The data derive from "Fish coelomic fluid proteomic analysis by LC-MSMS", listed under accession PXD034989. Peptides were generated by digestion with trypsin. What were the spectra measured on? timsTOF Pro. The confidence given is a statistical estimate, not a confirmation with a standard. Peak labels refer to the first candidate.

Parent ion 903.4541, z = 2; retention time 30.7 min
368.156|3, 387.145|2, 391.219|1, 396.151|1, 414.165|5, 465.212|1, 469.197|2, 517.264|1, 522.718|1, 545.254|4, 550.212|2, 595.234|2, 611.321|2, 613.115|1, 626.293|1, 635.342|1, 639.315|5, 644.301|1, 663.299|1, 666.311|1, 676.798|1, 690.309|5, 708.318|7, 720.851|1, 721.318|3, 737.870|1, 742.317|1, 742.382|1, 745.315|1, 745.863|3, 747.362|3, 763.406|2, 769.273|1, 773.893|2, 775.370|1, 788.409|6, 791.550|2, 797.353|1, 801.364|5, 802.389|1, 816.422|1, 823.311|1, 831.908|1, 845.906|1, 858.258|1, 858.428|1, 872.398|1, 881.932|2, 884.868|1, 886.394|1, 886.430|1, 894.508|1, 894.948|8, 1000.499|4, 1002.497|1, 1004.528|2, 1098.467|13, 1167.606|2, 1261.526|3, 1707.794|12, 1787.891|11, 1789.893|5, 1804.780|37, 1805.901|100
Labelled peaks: y(6) (635.342); y(7) (763.406); y(9) (1004.528); y(10) (1167.606); y(14)++ (788.409); b(3) (368.156); b(4) (469.197); b(6) (639.315); y(5)-NH3 (517.264); parent-NH3++ (894.948); parent (1805.901)
ID: TEHTGLYQLQTNSVSK, good, 90%
PTMs: none; Calculated mass: 1804.8955 Da; Mass error: -1.0 ppm; Matched intensity: 43%; Cleavages seen: 7 of 15; Precursor neutral mass: 1804.894 Da